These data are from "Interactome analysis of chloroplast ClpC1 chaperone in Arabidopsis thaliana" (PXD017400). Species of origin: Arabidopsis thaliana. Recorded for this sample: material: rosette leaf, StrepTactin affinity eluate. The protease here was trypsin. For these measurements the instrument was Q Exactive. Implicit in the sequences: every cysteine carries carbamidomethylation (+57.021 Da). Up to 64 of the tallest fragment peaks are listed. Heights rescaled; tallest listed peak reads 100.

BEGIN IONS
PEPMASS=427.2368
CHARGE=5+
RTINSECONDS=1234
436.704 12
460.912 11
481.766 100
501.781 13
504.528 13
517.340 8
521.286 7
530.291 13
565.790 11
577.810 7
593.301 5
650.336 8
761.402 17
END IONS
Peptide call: ALQHLRENPALQDEIEKK
P(correct): 0.90
Modifications: none
Elemental formula: C92H154N28O30
Calculated mass: 2131.1386 Da
Precursor error: +4.2 ppm
Cleavages seen: 5 of 17
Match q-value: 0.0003
Measured neutral mass: 2131.148 Da
Residues whose order the peaks leave open: A1-N8, L11-Q12, D13-E14, I15-K18
Peak identities: 517.340 [y4]; 761.402 [y6]; 501.781 [y8²⁺]; 481.766 [b8²⁺]; 530.291 [b9²⁺]; 521.286 [b9-H2O²⁺]